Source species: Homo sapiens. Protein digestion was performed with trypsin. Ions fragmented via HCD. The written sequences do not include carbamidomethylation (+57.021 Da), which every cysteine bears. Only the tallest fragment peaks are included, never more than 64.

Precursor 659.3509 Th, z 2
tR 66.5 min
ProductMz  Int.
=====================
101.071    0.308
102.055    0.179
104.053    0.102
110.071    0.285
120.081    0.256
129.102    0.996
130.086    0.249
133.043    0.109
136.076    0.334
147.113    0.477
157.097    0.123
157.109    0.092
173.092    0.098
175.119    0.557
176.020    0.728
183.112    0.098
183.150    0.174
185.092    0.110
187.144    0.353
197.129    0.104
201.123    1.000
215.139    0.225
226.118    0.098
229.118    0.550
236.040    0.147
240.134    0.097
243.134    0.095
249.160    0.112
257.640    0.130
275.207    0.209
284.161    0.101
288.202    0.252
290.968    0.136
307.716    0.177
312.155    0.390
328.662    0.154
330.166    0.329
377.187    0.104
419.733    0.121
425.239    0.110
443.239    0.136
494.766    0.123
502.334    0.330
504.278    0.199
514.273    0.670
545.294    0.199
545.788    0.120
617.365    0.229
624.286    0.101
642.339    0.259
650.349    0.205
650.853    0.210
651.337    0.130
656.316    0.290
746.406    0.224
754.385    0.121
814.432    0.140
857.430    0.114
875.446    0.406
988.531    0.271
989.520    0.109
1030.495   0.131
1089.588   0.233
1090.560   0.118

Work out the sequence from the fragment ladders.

Precursor: m/z 659.3509; charge: 2+; neutral mass: 1316.687 Da.

y series, reading in from the C-terminus, initial value water plus a proton (19.018):
y1 147.113: +128.095 = K
y2 275.207: +128.094 = K
y4 502.334: +227.127 = a gap that may be A + R, or L/I + N, or Q + V (this step gives no order)
y5 617.365: +115.031 = maybe D
y6 746.406: +129.041 = E
y7 875.446: +129.040 = E
y8 988.531: +113.085 = L/I
y9 1089.588: +101.057 = T
Remaining mass between the last y ion and MH+: 228.11 = a gap that may be D + L/I, or E + V, or M + P (this step gives no order)

b series (read from the N-terminus; start 1.007, a proton):
b2 229.118: +228.111 = a gap that may be D + L/I, or E + V, or M + P (this step gives no order)
b3 330.166: +101.048 = T

Together the steps give [228.111 Da]TLEE[115.031 Da][227.127 Da]KK, with each open stretch written as its mass. L stands for leucine or isoleucine, which have the same mass.

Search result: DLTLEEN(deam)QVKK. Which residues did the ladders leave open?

DL weighs 228.111, for the gap of 228.111.
N(deam) weighs 115.027, for the gap of 115.031.
QV weighs 227.127, for the gap of 227.127.
The peptide's calculated mass is 1316.682 Da.

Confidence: 95%
Explained peaks: {"Imm-Q": 101.071, "Imm-E": 102.055, "y1-H2O": 129.102, "y1-NH3": 130.086, "y1": 147.113, "a2": 201.123, "b2": 229.118, "y2": 275.207, "b3-H2O": 312.155, "b3": 330.166, "b4-H2O": 425.239, "y8++": 494.766, "y4": 502.334, "y9++": 545.294, "y5": 617.365, "parent-H2O++": 650.349, "parent-H2O++ 13C": 650.853, "y6": 746.406, "y7-H2O": 857.430, "y7": 875.446, "y8": 988.531, "y9": 1089.588}